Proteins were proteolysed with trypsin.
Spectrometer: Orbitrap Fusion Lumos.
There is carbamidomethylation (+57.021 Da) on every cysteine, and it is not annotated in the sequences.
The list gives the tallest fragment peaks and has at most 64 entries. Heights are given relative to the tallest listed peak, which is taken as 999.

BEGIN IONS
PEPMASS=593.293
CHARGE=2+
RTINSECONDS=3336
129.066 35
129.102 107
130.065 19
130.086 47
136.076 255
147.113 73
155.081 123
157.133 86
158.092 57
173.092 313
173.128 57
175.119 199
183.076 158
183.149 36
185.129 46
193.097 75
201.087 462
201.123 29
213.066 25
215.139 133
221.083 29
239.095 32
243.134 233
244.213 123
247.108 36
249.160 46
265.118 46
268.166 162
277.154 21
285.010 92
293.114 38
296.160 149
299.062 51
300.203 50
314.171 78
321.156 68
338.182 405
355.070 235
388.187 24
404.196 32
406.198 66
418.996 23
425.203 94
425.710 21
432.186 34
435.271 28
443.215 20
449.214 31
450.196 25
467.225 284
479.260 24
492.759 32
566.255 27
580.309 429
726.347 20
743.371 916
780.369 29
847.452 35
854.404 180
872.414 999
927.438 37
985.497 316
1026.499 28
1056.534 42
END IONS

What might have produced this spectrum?
* EAIEYIEYR - 99%

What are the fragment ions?
imm Y at 136.08; int(AI-28) at 157.13; y1-17 at 158.09; a2 at 173.09; y1 at 175.12; b2-18 at 183.08; int(AI) at 185.13; b2 at 201.09; int(IE-28) at 215.14; int(IE) at 243.13; int(YI-28) at 249.16; int(EY-28) at 265.12; int(YI) at 277.15; int(EY) at 293.11; b3-18 at 296.16; b3 at 314.17; y2-17 at 321.16; y2 at 338.18; int(IEY-18) at 388.19; int(IEY) at 406.20; b4-18 at 425.20; b4 at 443.22; y3-18 at 449.21; y3-17 at 450.20; y3 at 467.23; y4 at 580.31; y5-17 at 726.35; y5 at 743.37; y6-18 at 854.40; y6 at 872.41; y7 at 985.50; y8 at 1056.53